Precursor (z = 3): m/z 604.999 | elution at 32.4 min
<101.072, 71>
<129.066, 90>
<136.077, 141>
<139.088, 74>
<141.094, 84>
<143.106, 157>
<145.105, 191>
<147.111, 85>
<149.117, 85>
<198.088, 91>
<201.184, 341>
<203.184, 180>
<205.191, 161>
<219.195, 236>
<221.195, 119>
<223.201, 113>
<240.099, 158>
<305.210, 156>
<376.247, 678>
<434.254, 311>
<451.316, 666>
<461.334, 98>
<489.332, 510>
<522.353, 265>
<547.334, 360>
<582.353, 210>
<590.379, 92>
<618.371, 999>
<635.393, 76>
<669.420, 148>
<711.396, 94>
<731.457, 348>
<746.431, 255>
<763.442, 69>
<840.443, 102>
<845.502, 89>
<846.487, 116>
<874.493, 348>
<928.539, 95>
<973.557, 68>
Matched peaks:
451.316  y1 +K[+304.2054]
582.353  y2 +M
711.396  y3 +E
840.443  y4 +E
376.247  b1 +[+304.2054]-A
489.332  b2 +L
618.371  b3 +E
746.431  b4 +Q
874.493  b5 +Q
973.557  b6 +V
461.334  a2
590.379  a3
305.210  tag ion
Top candidate: [+304.2054]-ALEQQVEEMK[+304.2054], confident
Mods: an iTRAQ 8-plex tag on the N-terminus and an iTRAQ 8-plex tag on K10; Chemical formula: C64[13C]14H133N19[15N]2O25S; Calculated mass: 1811.9913 Da; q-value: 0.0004; Protein match: Myosin-9 (MYH9, A0ABI7YXZ1); Position in protein: 1550-1559; Protein's organism: Felis catus; Measured neutral mass: 1811.975 Da

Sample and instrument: This sample is of Felis catus origin. Conditions of this sample: time: 7 days post-infection. Proteolysis was carried out with trypsin. Measured on TripleTOF 5600.